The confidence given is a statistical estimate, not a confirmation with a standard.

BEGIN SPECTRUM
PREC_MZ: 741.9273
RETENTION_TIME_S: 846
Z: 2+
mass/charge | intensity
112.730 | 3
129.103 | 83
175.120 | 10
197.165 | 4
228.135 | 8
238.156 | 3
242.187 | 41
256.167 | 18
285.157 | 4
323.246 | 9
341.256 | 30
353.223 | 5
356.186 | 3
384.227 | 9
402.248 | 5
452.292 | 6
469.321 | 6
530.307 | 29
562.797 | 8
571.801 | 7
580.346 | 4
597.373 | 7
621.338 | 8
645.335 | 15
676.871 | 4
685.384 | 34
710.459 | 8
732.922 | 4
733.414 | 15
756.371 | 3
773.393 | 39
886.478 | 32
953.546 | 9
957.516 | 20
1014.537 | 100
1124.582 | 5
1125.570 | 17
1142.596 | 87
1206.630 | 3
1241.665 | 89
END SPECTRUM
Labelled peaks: 175.12 -> y1 +R, 402.25 -> y3 +QV, 530.31 -> y4 +Q, 645.34 -> y5 +D, 773.39 -> y6 +Q, 886.48 -> y7 +I, 957.52 -> y8 +A, 1014.54 -> y9 +G, 1142.60 -> y10 +Q, 571.80 -> y10++, 1241.67 -> y11 +V, 621.34 -> y11++, 685.38 -> y12++ +K, 242.19 -> b2 +LK, 341.26 -> b3 +V, 597.37 -> b6 +QGA, 710.46 -> b7 +I, 953.55 -> b9 +QD, 756.37 -> y6-NH3, 1124.58 -> y10-H2O, 1125.57 -> y10-NH3, 562.80 -> y10-H2O++, 676.87 -> y12-NH3++, 323.25 -> b3-H2O, 452.29 -> b4-NH3, 580.35 -> b6-NH3, 732.92 -> precursor-H2O++, 733.41 -> precursor-NH3++, 228.14 -> int(VQ), 285.16 -> int(VQG)
ID: LKVQGAIQDQQVR
Confidence in the match: secure
Modifications: none
Molecular formula: C63H111N21O20
Precursor error: +5.8 ppm
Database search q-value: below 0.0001
From protein: Nucleotide-binding protein DVU_1981 (DVU_1981, Q72AL1)
Position in protein: 119-131
Measured neutral mass: 1481.840 Da
Residues the ladder does not order: Q11-V12

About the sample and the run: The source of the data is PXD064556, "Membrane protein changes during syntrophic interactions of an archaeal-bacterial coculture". Species in the dataset: Nitratidesulfovibrio vulgaris str. Hildenborough and Methanococcus maripaludis S2. Conditions of this sample: material: whole cells; medium: CCMA medium, anaerobic, 37 °C; time: stationary phase. The digesting enzyme was trypsin. Measured on Orbitrap Exploris 480 (HCD).